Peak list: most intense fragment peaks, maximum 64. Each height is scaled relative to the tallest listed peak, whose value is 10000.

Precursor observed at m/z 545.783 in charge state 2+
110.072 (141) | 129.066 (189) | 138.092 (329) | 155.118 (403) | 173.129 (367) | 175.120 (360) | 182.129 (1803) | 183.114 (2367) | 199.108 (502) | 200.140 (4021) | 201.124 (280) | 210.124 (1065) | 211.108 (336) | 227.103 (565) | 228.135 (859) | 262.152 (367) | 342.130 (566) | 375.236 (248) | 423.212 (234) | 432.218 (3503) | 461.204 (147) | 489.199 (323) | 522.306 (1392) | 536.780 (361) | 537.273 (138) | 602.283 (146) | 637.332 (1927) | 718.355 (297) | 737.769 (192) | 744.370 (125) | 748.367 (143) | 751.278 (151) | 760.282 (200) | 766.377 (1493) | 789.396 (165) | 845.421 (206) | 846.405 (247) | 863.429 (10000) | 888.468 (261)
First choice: QVPEDFISR
Assignment confidence: confident
Alternative assignments: none in contention
Formula: C48H75N13O16; Explained intensity: 88%; Backbone bonds with an ion: 7 of 8; Protein match: GATOR1 complex protein NPRL2 (NPRL2, Q8WTW4); Protein positions: 26-34; Protein's organism: Homo sapiens; Observed mass: 1089.551 Da
Peak assignments:
- y1, 175.12
- y2, 262.15
- y3, 375.24
- y4, 522.31
- y5, 637.33
- y6, 766.38
- y7, 863.43
- y7(2+), 432.22
- b2, 228.14
- y6-18, 748.37
- y7-18, 845.42
- y7-17, 846.41
- y7-18(2+), 423.21
- b2-18, 210.12
- b2-17, 211.11
- a2, 200.14
- p-18(2+), 536.78
- p-17(2+), 537.27
- internal IS-28, 173.13
- internal IS-18, 183.11
- internal PE-28, 199.11
- internal IS, 201.12
- internal PE, 227.10
- internal PED, 342.13
- internal PEDF, 489.20
- internal PEDFI, 602.28

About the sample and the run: Sampled organism(s): Homo sapiens. The experiment used HCD for fragmentation.